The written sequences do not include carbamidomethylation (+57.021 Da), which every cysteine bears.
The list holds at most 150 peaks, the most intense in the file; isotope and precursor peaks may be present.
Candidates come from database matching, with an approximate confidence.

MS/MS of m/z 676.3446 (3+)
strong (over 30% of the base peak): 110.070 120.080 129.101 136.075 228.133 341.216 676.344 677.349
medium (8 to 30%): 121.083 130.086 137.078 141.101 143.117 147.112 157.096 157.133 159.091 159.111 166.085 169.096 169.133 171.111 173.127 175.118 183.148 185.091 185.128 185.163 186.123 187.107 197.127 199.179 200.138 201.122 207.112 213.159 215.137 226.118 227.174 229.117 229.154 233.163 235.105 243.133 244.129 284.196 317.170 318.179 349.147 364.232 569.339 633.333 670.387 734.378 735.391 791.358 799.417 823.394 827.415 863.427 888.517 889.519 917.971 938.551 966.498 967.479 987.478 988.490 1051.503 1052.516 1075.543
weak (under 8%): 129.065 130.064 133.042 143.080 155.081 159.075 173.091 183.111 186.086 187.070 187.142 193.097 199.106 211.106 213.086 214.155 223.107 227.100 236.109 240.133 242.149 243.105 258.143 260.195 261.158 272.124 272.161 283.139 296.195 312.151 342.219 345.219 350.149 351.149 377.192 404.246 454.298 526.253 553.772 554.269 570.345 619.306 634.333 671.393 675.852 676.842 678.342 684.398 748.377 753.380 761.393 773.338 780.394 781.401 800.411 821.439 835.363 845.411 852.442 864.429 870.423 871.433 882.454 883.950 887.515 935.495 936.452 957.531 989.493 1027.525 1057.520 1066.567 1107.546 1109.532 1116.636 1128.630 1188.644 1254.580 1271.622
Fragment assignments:
ion	m/z
y1	175.12
y5	633.33
y5^2	317.17
y6	734.38
y7	863.43
b2	261.16
b5	619.31
b7	823.39
b9	1051.50
b9^2	526.25
y3-H2O^2	186.12
y5-CH4SO	569.34
y6-CH4SO	670.39
y7-H2O	845.41
b4-NH3^2	244.13
a2	233.16
Imm-F	120.08
Imm-F iso1	121.08
y5-CH4SO iso1	570.35
y5 iso1	634.33
y6-CH4SO iso1	671.39
y7 iso1	864.43
ID: FLDKN(deam)GFIDIETPM(ox)LTR
Conf.: moderate
Alternative assignments: none

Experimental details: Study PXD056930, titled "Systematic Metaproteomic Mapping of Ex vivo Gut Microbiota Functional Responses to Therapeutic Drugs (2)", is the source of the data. Conditions of this sample: organism: human gut metagenome; material: feces (ex vivo cultured gut microbiota). For digestion, trypsin was used. Instrument = Orbitrap Exploris 480; fragmentation = HCD.